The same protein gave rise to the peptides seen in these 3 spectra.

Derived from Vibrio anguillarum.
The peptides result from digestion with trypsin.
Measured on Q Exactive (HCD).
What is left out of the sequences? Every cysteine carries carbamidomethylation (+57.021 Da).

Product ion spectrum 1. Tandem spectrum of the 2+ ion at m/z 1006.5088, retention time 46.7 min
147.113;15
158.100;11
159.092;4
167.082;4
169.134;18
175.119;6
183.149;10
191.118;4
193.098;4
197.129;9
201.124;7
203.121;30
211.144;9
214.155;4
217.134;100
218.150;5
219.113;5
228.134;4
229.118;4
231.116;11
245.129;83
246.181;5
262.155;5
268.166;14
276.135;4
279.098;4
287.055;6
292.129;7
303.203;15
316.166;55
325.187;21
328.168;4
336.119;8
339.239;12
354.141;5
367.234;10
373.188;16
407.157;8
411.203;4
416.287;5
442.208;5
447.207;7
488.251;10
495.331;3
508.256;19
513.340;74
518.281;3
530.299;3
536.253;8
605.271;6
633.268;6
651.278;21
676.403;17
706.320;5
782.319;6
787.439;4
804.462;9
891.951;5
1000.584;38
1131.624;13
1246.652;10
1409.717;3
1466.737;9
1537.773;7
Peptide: MVPFAGYDMPVQYPLGVK (high, 99%)
Interpreted peaks: 147.113 y1, 203.121 a2, 231.116 b2, 246.181 y2, 268.166 internal PLG, 276.135 internal FAG, 292.129 internal AGY, 303.203 y3, 316.166 internal PFA, 325.187 internal PVQ, 328.168 b3, 336.119 internal GYD, 367.234 internal PLGV, 373.188 internal PFAG, 407.157 internal AGYD, 416.287 y4, 488.251 internal PVQY, 513.340 y5, 536.253 internal PFAGY, 651.278 internal PFAGYD, 676.403 y6, 787.439 y7-17, 804.462 y7, 1000.584 y9, 1131.624 y10, 1246.652 y11, 1409.717 y12, 1466.737 y13, 1537.773 y14

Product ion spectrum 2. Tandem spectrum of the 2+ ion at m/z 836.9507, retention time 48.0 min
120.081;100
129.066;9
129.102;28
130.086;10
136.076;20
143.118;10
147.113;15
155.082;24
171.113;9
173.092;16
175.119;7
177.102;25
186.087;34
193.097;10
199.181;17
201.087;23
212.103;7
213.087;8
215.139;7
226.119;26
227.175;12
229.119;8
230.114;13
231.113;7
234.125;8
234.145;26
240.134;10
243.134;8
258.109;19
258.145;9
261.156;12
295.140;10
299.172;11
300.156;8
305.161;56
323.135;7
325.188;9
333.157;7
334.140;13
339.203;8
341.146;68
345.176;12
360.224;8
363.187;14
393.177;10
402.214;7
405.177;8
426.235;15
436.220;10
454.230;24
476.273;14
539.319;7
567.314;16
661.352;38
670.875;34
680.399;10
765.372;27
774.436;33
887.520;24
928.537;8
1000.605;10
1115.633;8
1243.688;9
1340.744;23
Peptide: AGGFPGADIILGQIESK (high, 99%)
Interpreted peaks: 120.081 imm F, 129.066 b2, 129.102 y1-18, 130.086 y1-17, 147.113 y1, 186.087 b3, 226.119 internal PGA, 234.145 y2, 299.172 internal LGQ, 300.156 internal ADI, 305.161 a4, 333.157 b4, 341.146 internal PGAD, 345.176 y3-18, 363.187 y3, 454.230 internal PGADI, 476.273 y4, 567.314 internal PGADII, 661.352 y6, 670.875 y13(2+), 774.436 y7, 887.520 y8, 1000.605 y9, 1115.633 y10, 1243.688 y12, 1340.744 y13

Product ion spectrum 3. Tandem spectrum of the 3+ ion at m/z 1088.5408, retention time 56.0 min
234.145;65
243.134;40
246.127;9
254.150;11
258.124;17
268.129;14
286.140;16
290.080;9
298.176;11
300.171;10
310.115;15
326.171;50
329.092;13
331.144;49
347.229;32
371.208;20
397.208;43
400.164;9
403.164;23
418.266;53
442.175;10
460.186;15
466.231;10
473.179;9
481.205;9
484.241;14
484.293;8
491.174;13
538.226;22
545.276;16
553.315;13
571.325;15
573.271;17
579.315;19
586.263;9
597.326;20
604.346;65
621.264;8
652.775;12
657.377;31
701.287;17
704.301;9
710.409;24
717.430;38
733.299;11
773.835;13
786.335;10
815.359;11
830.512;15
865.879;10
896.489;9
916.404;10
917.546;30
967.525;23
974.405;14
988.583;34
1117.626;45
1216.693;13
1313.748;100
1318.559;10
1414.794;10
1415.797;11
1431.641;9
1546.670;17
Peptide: LECGLCLYGHDLDTTTTPVEASLLWAISK (high, 99%)
Interpreted peaks: 234.145 y2, 243.134 b2, 258.124 internal WA, 290.080 internal EC, 298.176 internal TPV, 300.171 internal LW, 310.115 internal GHD, 326.171 internal PVE, 331.144 internal CGL, 347.229 y3, 371.208 internal LWA, 397.208 internal PVEA, 403.164 b3, 418.266 y4, 442.175 b4-18, 460.186 b4, 473.179 internal YGHD, 481.205 internal HDLD, 484.241 internal PVEAS, 484.293 internal LLWA, 491.174 internal CGLC, 545.276 a5, 573.271 b5, 597.326 internal PVEASL, 604.346 y5, 657.377 y12(2+), 717.430 y6, 733.299 b6, 773.835 b13(2+), 815.359 b14-18(2+), 830.512 y7, 865.879 b15-18(2+), 916.404 b16-18(2+), 917.546 y8, 988.583 y9, 1117.626 y10, 1216.693 y11, 1313.748 y12, 1318.559 b11, 1414.794 y13, 1415.797 y13 iso1, 1431.641 b12, 1546.670 b13

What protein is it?
aminomethyltransferase (gcvT, A0ABR9Z0S1).

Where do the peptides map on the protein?
MVPFAGYDMPVQYPLGVK (30-47), LECGLCLYGHDLDTTTTPVEASLLWAISK (239-267), AGGFPGADIILGQIESK (276-292).

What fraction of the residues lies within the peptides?
Residue count: 64 covered of 381 total (17%).